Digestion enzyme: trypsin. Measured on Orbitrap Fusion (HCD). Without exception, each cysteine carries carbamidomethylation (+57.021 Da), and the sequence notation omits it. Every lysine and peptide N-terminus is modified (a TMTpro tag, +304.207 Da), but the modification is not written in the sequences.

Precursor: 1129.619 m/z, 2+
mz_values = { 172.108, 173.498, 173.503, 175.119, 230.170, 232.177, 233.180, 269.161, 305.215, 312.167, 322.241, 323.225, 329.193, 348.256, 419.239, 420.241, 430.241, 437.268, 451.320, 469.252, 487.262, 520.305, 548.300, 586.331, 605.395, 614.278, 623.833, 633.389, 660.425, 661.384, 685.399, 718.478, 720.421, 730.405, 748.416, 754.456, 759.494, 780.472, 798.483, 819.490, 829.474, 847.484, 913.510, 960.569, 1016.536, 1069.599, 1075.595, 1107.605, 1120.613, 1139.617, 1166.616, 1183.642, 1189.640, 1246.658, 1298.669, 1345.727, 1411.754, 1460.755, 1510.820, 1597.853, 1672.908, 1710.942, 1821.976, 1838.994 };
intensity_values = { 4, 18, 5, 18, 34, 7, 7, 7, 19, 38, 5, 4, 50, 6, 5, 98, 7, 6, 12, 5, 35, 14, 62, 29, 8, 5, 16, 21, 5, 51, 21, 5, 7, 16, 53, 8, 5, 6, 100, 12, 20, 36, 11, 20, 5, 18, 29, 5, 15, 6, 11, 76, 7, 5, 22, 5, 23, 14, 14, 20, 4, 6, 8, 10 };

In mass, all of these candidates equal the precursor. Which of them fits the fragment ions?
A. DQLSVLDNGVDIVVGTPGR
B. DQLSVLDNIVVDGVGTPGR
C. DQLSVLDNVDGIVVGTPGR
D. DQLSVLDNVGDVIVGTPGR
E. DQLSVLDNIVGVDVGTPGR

A
b and y ions matched in the spectrum: 28 for A, 22 for B, 25 for C, 26 for D and 22 for E.

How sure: very high
Fragment annotation: 175.12 [y1 +R], 329.19 [y3 +PG], 430.24 [y4 +T], 487.26 [y5 +G], 586.33 [y6 +V], 685.40 [y7 +V], 798.48 [y8 +I], 913.51 [y9 +D], 1069.60 [y11 +GV], 1183.64 [y12 +N], 1298.67 [y13 +D], 1411.75 [y14 +L], 1510.82 [y15 +V], 1597.85 [y16 +S], 1710.94 [y17 +L], 1838.99 [y18 +Q], 420.24 [b1 +D], 548.30 [b2 +Q], 661.38 [b3 +L], 748.42 [b4 +S], 847.48 [b5 +V], 960.57 [b6 +L], 1075.60 [b7 +D], 1189.64 [b8 +N], 1246.66 [b9 +G], 1345.73 [b10 +V], 1460.76 [b11 +D], 1672.91 [b13 +IV], 312.17 [y3-NH3], 469.25 [y5-H2O], 780.47 [y8-H2O], 1166.62 [y12-NH3], 1821.98 [y18-NH3], 730.41 [b4-H2O], 829.47 [b5-H2O], 520.31 [a2], 633.39 [a3], 720.42 [a4], 819.49 [a5], 1120.61 [precursor-H2O++], 305.22 [cleaved tag]